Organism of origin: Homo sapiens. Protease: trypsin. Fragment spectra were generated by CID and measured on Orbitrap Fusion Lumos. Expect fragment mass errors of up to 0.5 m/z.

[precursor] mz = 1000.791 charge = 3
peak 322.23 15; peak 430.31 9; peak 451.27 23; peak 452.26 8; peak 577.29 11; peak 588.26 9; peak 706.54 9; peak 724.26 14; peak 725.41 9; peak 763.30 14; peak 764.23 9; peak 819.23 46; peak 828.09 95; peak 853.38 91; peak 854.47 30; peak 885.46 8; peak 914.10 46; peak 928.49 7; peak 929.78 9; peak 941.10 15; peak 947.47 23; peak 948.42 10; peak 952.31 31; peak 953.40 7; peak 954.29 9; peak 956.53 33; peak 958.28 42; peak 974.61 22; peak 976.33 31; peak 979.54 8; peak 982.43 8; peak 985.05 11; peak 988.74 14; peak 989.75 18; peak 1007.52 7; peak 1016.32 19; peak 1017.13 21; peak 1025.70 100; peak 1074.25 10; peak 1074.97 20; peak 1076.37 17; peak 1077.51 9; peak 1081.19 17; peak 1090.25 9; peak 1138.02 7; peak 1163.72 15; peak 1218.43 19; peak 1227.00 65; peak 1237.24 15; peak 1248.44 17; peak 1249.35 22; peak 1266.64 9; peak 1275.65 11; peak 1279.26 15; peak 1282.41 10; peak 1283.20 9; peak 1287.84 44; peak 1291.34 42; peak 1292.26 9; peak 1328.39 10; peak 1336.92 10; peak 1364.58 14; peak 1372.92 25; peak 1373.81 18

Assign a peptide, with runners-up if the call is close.
#1 [+229.1629]-VTFFEPGS[+79.9663]GDENGTSNK[+229.1629]EDEFR	good, 90%

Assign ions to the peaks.
322.23: y2
430.31: b2
451.27: y3
452.26: y3 isotope
577.29: b3
706.54: y10++ or b4-H2O
724.26: b4
763.30: y11++
828.09: y12++
853.38: b5
854.47: b5 isotope
885.46: y13++
914.10: y14++
979.54: a7
1007.52: b7
1017.13: y16-H2O++
1025.70: y17-H3PO4++ or y16++
1090.25: y18-H3PO4++
1163.72: y19-H3PO4++
1218.43: b18++
1227.00: b19-H3PO4++
1237.24: y20-H3PO4++
1266.64: b19-H2O++
1275.65: b19++
1287.84: y21-H3PO4++
1291.34: b20-H3PO4++
1336.92: y21++
1364.58: b21-H3PO4++